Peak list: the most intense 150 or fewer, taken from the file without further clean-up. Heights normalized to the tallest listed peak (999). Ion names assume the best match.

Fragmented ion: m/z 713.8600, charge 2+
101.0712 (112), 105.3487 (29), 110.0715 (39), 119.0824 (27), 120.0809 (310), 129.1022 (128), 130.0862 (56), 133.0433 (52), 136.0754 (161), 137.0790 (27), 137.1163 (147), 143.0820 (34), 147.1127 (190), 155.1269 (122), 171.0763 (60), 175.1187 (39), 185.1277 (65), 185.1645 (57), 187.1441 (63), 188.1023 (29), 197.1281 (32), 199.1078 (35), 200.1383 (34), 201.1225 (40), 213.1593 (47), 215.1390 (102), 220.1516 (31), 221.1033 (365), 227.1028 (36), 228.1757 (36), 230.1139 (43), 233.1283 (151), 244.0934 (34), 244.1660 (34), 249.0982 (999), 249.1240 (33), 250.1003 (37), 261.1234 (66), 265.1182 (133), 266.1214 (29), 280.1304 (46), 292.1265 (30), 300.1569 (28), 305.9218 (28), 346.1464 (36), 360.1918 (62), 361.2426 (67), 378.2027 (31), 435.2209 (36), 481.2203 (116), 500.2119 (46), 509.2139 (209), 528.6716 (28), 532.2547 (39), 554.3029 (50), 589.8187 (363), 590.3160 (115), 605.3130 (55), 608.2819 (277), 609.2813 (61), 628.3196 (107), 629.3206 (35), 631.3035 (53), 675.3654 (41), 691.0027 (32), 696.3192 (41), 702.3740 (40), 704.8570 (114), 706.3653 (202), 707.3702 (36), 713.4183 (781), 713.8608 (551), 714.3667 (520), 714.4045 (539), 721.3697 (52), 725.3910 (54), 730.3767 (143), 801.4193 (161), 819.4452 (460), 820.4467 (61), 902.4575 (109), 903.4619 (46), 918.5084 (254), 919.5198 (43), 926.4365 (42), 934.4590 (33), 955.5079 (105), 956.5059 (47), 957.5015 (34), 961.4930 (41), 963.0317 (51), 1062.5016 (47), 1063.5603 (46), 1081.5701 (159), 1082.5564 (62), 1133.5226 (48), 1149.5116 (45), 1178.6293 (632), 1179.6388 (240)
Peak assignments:
- 147.1127: y1 +K
- 361.2426: y3 +TL
- 605.3130: y5 +ED
- 706.3653: y6 +T
- 819.4452: y7 +L
- 918.5084: y8 +V
- 1081.5701: y9 +Y
- 1178.6293: y10 +P
- 589.8187: y10^2
- 249.0982: b2 +(pyro)-QH
- 509.2139: b4 +PY
- 608.2819: b5 +V
- 721.3697: b6 +L
- 129.1022: y1-H2O
- 130.0862: y1-NH3
- 1063.5603: y9-H2O
- 1149.5116: b10-H2O
- 221.1033: a2
- 481.2203: a4
- 704.8570: precursor-H2O^2
- 713.8608: precursor^2
- 185.1645: int(VL-CO)
- 187.1441: int(LT-CO)
- 197.1281: int(LT-H2O)
- 213.1593: int(VL)
- 215.1390: int(LT)
- 233.1283: int(PY-CO)
- 261.1234: int(PY)
- 360.1918: int(PYV)
- 101.0712: imm Q
- 110.0715: imm H
- 136.0754: imm Y
- 137.0790: imm Y+i
- 250.1003: b2+i
- 590.3160: y10^2+i
- 609.2813: b5+i
- 707.3702: y6+i
- 714.3667: precursor^2+i
- 820.4467: y7+i
- 919.5198: y8+i
- 1179.6388: y10+i
Best hit: (pyro)-QHPYVLTEDTLK 99%
Modifications: cyclisation to pyroglutamate on the N-terminus
Elemental formula: C65H99N15O21
Monoisotopic mass: 1425.7140 Da
Precursor error: -6.0 ppm
Bond coverage: 8 of 11
Protein: Collagen alpha-3(VI) chain (COL6A3, P12111)
Species: Homo sapiens
Observed mass: 1425.705 Da
Residues the ladder does not order: Q1-H2, E8-D9, T10-L11

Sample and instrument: The sample under study is from Homo sapiens. Precursors were fragmented using HCD.